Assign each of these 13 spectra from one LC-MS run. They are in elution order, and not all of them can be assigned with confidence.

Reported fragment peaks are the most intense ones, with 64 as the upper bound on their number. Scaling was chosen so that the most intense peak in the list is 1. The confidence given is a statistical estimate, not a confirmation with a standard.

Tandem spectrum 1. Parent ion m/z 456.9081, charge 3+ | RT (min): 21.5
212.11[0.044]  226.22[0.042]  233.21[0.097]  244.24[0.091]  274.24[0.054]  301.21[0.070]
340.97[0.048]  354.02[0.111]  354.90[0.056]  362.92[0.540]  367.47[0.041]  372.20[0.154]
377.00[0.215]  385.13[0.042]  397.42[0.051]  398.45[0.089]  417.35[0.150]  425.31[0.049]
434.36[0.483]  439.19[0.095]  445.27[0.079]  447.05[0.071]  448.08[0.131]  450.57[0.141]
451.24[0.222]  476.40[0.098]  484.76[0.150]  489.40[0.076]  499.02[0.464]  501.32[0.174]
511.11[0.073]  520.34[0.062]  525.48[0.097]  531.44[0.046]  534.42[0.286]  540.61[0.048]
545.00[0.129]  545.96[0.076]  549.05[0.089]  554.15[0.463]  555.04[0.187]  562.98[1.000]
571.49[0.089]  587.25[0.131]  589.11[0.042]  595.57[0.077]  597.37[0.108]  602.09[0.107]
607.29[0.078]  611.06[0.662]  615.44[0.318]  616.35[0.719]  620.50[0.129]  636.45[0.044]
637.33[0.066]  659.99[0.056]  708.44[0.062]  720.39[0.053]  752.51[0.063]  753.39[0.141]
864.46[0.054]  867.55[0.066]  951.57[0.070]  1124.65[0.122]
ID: FIRPTHDEAGPK selected as M+1
Probability correct: 0.99
Order not fixed by the main ion series: I2-R3, P4-T5, P11-K12
Peaks accounted for:
ion	m/z
y2-H2O	226.22
a2	233.21
y2	244.24
y3	301.21
y4	372.20
b6 2+	377.00
b3	417.35
b7-H2O 2+	425.31
b7 2+	434.36
y9 2+	476.40
b8 2+	499.02
y5	501.32
b9-H2O 2+	525.48
b9 2+	534.42
y10 2+ or b10-H2O 2+	554.15
b10 2+	562.98
b5-H2O	597.37
y11 2+	611.06
b5	615.44
y6	616.35
b6	752.51
y7	753.39
b7	867.55
y9	951.57
b10	1124.65

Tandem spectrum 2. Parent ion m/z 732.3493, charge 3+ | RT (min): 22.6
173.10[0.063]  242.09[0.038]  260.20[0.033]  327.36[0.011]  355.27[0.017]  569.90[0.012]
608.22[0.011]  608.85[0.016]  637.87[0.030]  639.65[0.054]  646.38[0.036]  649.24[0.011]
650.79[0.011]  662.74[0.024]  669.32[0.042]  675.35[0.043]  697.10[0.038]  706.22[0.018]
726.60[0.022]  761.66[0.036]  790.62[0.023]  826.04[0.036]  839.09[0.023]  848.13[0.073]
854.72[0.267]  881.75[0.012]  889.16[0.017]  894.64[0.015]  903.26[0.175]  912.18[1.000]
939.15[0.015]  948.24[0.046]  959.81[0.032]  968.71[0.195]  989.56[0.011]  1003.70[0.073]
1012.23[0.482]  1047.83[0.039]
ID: TASIN(deam)GEEDRAQQQYREAK
Probability correct: 0.55
Alternative assignments: TASINGEEDRAQQQ(deam)YREAK (0.10); TASINGEEDRAQQ(deam)QYREAK (0.10); TASINGEEDRAQ(deam)QQYREAK (0.10); something unlisted (0.15)
Too few site-determining ions to place the modification firmly.
Peaks accounted for, assuming the first:
ion	m/z
b2	173.10
b3-H2O	242.09
b3	260.20
y10 2+	639.65
y11 2+	697.10
parent-H2O 3+	726.60
y12 2+	761.66
y13 2+	826.04
y14 2+	854.72
y15-H2O 2+ or y15-NH3 2+	903.26
y15 2+	912.18
y16 2+	968.71
y17 2+	1012.23
y18 2+	1047.83

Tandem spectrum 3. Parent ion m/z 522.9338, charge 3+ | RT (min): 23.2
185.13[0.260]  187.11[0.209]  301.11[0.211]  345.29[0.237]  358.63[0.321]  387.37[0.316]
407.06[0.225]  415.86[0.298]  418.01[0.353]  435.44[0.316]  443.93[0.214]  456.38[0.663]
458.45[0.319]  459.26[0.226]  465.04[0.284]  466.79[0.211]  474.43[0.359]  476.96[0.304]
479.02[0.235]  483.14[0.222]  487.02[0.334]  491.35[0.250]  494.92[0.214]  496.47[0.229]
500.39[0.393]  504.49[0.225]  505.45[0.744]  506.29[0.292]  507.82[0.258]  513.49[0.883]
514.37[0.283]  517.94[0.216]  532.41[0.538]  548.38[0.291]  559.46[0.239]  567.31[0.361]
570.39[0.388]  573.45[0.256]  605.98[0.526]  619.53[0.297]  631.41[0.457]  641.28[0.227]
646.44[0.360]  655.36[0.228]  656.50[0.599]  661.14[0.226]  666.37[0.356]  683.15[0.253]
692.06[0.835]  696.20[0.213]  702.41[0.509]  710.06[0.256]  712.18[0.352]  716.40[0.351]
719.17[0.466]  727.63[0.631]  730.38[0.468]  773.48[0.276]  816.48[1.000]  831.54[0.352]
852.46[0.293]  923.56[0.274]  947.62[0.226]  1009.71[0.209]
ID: LAATAESGSEH(cam)PLAR
Probability correct: 0.50
Alternative assignments: LAATAESGSE(cam)HPLAR (0.15); something unlisted (0.35)
Too few site-determining ions to place the modification firmly.
Peaks accounted for, assuming the first:
ion	m/z
b2	185.13
y4	456.38
y10 2+	570.39
y11 2+	605.98
y12 2+	656.50
y13 2+	692.06
y14 2+	727.63
y8	923.56

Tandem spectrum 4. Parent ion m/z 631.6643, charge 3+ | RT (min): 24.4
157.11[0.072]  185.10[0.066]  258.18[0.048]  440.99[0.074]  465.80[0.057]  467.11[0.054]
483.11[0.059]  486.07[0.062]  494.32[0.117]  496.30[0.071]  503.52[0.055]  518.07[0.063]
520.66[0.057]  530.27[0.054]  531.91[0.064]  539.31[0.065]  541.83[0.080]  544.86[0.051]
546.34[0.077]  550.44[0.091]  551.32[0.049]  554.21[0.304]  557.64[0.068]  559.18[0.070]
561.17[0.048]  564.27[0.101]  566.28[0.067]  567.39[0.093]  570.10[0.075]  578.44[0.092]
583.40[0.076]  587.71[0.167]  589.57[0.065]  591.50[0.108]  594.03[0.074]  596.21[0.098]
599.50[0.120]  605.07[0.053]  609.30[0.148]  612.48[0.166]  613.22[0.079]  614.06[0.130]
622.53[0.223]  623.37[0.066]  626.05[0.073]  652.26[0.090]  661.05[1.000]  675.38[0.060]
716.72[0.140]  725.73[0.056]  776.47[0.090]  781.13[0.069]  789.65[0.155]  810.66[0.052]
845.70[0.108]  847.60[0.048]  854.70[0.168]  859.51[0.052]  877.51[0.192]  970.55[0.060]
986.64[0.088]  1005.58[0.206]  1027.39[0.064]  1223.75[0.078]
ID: ALEEEPPGGTTAKDHVLK selected as M+1
Probability correct: 0.90
Order not fixed by the main ion series: A1-L2, P7-T11, A12-D14, H15-K18
Peaks accounted for:
ion	m/z
a2	157.11
b2	185.10
y4	496.30
b11 2+	541.83
b5-H2O	554.21
y11 2+ or y16-H2O 3+	564.27
y12 2+	612.48
y13 2+	661.05
y7	810.66
y16-H2O 2+	845.70
y16 2+	854.70
y12	1223.75

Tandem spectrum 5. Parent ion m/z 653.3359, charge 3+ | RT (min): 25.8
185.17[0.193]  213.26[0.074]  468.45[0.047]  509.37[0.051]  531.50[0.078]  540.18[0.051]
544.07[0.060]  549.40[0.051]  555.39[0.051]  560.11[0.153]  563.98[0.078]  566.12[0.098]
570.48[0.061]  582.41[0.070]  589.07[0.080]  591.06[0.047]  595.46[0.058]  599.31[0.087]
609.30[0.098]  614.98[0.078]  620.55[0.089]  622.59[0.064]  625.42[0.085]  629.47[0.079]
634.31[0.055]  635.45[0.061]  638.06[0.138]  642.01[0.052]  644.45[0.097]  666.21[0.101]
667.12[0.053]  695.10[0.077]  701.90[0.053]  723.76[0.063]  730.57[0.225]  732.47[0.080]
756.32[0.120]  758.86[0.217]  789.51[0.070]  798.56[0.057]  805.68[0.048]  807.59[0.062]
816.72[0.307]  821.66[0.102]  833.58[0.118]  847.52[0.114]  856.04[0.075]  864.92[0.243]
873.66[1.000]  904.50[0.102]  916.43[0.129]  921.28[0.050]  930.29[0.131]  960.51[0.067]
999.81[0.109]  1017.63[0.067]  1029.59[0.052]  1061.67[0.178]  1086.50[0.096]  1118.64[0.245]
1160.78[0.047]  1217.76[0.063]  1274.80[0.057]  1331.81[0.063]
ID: VLNDGQNVTLDGD(cam)KGTVR
Probability correct: 0.40
Alternative assignments: VLNDGQNVTLD(cam)GDKGTVR (0.15); VLND(cam)GQNVTLDGDKGTVR (0.10); VLNDGQNVTLDGDK(cam)GTVR (0.10); something unlisted (0.25)
Too few site-determining ions to place the modification firmly.
Peaks accounted for, assuming the first:
ion	m/z
a2	185.17
b2	213.26
y9 2+	509.37
y10 2+	560.11
a6	599.31
b6-H2O or y11 2+	609.30
y17 3+	620.55
y12 2+	666.21
y13 2+	730.57
y6	732.47
y14 2+	758.86
y7	789.51
y15 2+	816.72
y16 2+	873.66
y8	904.50
y17 2+	930.29
y9	1017.63
y10	1118.64
y11	1217.76
y12	1331.81

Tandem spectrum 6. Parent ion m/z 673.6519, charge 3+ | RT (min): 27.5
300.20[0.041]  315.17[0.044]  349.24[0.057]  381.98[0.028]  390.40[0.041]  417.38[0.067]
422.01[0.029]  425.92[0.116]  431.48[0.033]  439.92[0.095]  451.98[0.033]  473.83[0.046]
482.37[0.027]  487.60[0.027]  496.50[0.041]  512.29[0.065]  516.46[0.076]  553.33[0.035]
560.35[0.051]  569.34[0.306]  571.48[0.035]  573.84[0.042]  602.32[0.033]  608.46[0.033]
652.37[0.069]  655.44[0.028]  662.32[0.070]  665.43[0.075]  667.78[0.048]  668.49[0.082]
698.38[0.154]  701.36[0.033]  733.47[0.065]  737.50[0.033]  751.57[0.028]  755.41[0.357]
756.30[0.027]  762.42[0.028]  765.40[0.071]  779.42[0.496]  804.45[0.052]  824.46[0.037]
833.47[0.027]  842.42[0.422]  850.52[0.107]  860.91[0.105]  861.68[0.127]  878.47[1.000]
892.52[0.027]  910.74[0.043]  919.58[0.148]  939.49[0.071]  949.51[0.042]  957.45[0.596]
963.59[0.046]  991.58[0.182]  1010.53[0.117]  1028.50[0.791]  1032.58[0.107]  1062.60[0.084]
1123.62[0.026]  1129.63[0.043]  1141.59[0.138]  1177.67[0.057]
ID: LIHEN(deam)GNVLADSGEGYSSR
Probability correct: 0.90
Order not fixed by the main ion series: L1-N5, S17-R19
Peaks accounted for:
ion	m/z
y3	349.24
b8 2+	439.92
b9 2+	496.50
y4	512.29
y5	569.34
y11 2+	571.48
b5	608.46
b6	665.43
y6	698.38
y7	755.41
y7 isotope	756.30
b7-NH3	762.42
b7	779.42
y8-H2O	824.46
y8	842.42
a8	850.52
b8	878.47
y9	957.45
b9	991.58
y10-H2O	1010.53
y10	1028.50
b10	1062.60
y11	1141.59
b11	1177.67

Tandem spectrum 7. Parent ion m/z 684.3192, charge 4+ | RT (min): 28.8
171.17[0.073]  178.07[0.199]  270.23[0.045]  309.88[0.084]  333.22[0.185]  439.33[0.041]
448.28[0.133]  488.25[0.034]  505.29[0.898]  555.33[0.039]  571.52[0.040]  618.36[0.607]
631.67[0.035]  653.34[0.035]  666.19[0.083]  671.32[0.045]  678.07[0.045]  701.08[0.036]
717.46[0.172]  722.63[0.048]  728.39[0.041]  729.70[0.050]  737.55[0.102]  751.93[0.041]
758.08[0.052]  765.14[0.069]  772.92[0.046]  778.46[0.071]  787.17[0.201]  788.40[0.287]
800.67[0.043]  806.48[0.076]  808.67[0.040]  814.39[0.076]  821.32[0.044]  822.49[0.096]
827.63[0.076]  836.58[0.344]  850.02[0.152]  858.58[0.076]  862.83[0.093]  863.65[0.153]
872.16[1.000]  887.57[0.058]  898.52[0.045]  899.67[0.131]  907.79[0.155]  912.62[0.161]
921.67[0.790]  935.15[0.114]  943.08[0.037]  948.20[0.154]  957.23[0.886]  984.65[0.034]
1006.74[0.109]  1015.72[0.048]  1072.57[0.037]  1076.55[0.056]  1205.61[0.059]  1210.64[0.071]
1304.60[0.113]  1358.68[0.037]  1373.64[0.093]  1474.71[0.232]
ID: AVVEGVGDHGC(cam)EYM(cam)TGGAVAVLGDTGR
Probability correct: 0.50
Alternative assignments: AVVEGVGDH(cam)GC(cam)EYMTGGAVAVLGDTGR (0.10); AVVEGVGDHGC(cam)E(cam)YMTGGAVAVLGDTGR (0.05); something unlisted (0.35)
Too few site-determining ions to place the modification firmly.
Peaks accounted for, assuming the first:
ion	m/z
b2	171.17
b3	270.23
y6 2+	309.88
y3	333.22
y4	448.28
y5-NH3	488.25
y5	505.29
b6	555.33
y6	618.36
y7	717.46
y8	788.40
y24 3+	822.49
y16 2+	827.63
y9	887.57
y17-H2O 2+	898.52
y17 2+	907.79
b10	921.67
y11	1015.72
y12	1072.57
b12	1210.64
b13	1373.64

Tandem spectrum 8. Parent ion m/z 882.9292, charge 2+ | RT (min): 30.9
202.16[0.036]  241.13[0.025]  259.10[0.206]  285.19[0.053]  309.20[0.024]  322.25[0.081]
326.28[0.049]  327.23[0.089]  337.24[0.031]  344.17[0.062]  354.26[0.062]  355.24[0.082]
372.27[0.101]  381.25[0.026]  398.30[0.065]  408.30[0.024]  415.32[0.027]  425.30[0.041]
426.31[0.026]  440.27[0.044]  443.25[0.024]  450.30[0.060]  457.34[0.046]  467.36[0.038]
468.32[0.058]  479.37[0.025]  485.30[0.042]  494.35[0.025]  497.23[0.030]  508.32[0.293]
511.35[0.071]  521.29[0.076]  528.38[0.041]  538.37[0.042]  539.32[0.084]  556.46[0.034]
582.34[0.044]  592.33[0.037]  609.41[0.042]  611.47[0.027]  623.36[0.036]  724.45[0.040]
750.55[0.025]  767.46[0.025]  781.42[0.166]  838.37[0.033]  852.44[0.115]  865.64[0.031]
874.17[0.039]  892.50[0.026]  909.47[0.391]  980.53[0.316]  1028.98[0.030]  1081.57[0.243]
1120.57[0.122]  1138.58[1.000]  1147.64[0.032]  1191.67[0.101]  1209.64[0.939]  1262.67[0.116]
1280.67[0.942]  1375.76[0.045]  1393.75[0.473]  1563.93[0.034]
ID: SNGLLAAGTAGAGTDGEFR
Probability correct: 0.99
Order not fixed by the main ion series: S1-N2, G16-E17, F18-R19
Peaks accounted for:
ion	m/z
b2	202.16
b3-H2O	241.13
b3	259.10
y2	322.25
a4	344.17
b4-H2O	354.26
b4-NH3	355.24
b4	372.27
a5	457.34
b5-H2O	467.36
b5-NH3	468.32
b5	485.30
y4	508.32
a6	528.38
b6-H2O	538.37
b6-NH3	539.32
b6	556.46
b7-H2O	609.41
y5	623.36
y6	724.45
b9-H2O	767.46
y7	781.42
y8	852.44
parent-H2O 2+	874.17
y9-NH3	892.50
y9	909.47
y10	980.53
y11	1081.57
y12-H2O	1120.57
y12	1138.58
y13-H2O	1191.67
y13	1209.64
y14-H2O	1262.67
y14	1280.67
y15-H2O	1375.76
y15	1393.75
y17	1563.93

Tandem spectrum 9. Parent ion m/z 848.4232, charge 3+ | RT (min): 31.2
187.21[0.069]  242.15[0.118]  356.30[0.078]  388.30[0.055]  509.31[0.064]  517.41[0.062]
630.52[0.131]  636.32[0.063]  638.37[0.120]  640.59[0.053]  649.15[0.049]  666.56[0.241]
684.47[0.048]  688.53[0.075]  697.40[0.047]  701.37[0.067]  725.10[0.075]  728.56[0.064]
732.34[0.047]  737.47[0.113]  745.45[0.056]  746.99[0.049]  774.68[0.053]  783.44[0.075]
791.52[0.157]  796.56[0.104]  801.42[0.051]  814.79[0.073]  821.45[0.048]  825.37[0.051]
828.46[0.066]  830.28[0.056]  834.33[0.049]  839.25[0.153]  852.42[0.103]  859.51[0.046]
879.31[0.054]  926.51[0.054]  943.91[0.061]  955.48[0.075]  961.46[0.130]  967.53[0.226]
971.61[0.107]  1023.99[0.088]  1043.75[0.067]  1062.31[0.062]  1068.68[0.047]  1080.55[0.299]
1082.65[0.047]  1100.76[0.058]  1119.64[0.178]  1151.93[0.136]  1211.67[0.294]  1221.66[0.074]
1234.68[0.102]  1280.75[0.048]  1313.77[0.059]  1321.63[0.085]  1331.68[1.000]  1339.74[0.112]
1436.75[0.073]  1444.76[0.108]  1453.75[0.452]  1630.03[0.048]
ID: IQTNDQTLK(cam)IPDGTDTDLEAAAR
Probability correct: 0.55
Alternative assignments: IQTND(cam)QTLKIPDGTDTDLEAAAR (0.15); something unlisted (0.30)
Too few site-determining ions to place the modification firmly.
Peaks accounted for, assuming the first:
ion	m/z
b2	242.15
y4	388.30
y5	517.41
y6	630.52
y13 2+	666.56
y7	745.45
b7	801.42
y8-H2O	828.46
y9	961.46
b9-NH3	1082.65
y11	1119.64
y21 2+	1151.93
y12	1234.68
y13	1331.68
y14	1444.76
a13	1453.75
y15	1630.03

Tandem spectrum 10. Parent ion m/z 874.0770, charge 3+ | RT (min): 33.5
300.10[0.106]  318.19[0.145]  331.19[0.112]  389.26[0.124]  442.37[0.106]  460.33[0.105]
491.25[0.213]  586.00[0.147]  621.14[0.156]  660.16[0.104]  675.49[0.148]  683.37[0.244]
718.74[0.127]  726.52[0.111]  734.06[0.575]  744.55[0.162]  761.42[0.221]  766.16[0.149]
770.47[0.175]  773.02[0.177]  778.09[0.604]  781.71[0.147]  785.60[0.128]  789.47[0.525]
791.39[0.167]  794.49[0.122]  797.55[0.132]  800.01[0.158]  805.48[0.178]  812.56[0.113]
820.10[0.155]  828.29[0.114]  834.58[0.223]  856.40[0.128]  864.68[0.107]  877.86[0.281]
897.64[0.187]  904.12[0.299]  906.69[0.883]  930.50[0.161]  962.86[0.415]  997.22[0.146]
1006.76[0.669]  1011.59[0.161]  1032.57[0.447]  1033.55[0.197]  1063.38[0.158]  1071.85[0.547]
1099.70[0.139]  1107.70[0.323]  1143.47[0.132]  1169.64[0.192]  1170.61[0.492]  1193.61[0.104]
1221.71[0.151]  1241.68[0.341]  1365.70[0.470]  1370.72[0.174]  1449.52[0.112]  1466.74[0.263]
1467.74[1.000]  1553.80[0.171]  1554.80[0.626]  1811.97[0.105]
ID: FSTAAMSLGSISPEAHEN(deam)NAIAMNR
Probability correct: 0.90
Alternative assignments: FSTAAMSLGSISPEAHENN(deam)AIAMNR (0.05)
Too few site-determining ions to place the modification firmly.
Order not fixed by the main ion series: F1-S2, E17-N18, A20-I21, A22-R25
Peaks accounted for, assuming the first:
ion	m/z
b3-H2O	318.19
b4-H2O	389.26
b5-H2O	460.33
y4	491.25
y10 2+ or y16 3+	586.00
y6	675.49
y13 2+	734.06
y14 2+	778.09
b16-H2O 2+	785.60
y7	789.47
b8-H2O	791.39
b16 2+	794.49
y15 2+	834.58
y16 2+	877.86
y17-H2O 2+	897.64
y17 2+	906.69
y18 2+	962.86
y19 2+	1006.76
y9	1033.55
y20 2+	1071.85
y21 2+	1107.70
y22 2+	1143.47
y10	1170.61
y23 2+	1193.61
y11	1241.68
y12	1370.72
y13	1467.74
y14	1554.80
y17	1811.97

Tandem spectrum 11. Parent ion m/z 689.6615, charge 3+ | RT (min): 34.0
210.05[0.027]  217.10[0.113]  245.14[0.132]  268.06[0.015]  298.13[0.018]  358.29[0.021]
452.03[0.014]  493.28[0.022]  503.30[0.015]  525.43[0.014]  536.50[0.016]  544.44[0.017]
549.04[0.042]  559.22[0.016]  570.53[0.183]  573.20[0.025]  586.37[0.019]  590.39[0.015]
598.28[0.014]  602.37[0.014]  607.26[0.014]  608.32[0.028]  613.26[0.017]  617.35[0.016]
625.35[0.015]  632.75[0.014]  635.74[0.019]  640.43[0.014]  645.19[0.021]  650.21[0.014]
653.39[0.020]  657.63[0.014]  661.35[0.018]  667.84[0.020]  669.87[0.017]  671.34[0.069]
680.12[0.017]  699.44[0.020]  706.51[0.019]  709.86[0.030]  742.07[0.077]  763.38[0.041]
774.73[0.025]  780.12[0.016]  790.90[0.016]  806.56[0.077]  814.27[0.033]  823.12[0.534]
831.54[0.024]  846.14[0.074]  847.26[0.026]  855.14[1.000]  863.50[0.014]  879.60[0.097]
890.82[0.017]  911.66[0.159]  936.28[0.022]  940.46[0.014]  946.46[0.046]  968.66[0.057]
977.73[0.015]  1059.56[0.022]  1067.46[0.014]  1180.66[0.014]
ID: MLIPEAFRDDDLM(ox)EQAR selected as M+1
Probability correct: 0.99
Order not fixed by the main ion series: M1-L2, A6-D11, L12-A16
Peaks accounted for:
ion	m/z
a2	217.10
b2	245.14
b3	358.29
y14 3+	570.53
y12 2+	742.07
y6	763.38
y13 2+	806.56
y14 2+	855.14
y15 2+	911.66
b16 2+	946.46

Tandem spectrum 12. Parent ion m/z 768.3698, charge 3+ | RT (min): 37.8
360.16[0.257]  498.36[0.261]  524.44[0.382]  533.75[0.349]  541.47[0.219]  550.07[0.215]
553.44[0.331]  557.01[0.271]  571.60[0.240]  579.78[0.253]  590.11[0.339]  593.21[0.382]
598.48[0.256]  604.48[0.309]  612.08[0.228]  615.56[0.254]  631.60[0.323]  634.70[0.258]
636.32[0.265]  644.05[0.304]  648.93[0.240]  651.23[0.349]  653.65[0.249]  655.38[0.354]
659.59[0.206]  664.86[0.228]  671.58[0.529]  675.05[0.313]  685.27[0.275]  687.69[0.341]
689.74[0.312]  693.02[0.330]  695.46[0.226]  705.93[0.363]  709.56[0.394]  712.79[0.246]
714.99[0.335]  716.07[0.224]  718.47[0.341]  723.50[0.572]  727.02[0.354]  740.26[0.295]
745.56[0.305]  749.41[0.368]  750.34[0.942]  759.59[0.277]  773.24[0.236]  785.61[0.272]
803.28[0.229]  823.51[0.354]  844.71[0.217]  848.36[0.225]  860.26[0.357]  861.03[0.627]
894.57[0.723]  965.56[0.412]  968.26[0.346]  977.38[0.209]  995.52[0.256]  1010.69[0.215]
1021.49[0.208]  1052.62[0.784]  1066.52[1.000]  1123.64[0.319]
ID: DDRSDASTFALASAATEYAALR selected as M+1
Probability correct: 0.90
Order not fixed by the main ion series: D1-T8, T16-R22
Peaks accounted for:
ion	m/z
b9 2+	498.36
b10 2+	533.75
b15 2+	740.26
y7	823.51
b8	848.36
y8	894.57
y9	965.56
b9-H2O	977.38
b9	995.52
y10	1052.62
b10	1066.52
y11	1123.64

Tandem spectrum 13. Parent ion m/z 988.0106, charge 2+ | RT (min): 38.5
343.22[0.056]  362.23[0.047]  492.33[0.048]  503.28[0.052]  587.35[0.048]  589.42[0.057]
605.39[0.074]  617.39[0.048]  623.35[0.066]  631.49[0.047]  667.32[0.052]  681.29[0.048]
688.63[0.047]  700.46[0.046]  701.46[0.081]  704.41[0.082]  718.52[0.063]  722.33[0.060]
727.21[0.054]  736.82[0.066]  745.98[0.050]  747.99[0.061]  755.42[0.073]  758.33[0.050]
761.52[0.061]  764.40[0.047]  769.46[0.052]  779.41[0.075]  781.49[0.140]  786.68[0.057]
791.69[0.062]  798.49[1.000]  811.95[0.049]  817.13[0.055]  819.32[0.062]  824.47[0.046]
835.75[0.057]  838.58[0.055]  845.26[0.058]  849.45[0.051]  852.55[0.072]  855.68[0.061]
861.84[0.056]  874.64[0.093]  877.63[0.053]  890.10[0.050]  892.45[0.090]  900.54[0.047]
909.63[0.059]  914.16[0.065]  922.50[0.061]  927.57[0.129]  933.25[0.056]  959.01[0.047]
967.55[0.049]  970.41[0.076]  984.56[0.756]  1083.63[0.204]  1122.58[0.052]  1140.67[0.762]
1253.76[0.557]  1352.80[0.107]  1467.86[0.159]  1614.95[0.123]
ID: no confident match

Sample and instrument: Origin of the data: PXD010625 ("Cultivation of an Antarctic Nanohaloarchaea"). The study cultivates the Antarctic nanohaloarchaeon Candidatus Nanohaloarchaeum antarcticus and shows it depends on the haloarchaeal host Halorubrum lacusprofundi. Proteomics of an enrichment co-culture rich in the nanohaloarchaeon assessed its metabolic pathways and the very large SPEARE protein. Protein from one culture was separated by gel electrophoresis into molecular-weight slices, and each slice was analysed. Sample details: run type: fraction series; organism: Candidatus Nanohaloarchaeum antarcticus with Halorubrum lacusprofundi (enrichment co-culture); material: cells (whole cell protein extract); extract: SDS-PAGE gel slice, in-gel trypsin digest; fraction: gel slice 175-315 kDa. Peptides were produced with trypsin as the protease. Analysis was carried out on Orbitrap Fusion Lumos. Fragment tolerance: 0.5 m/z.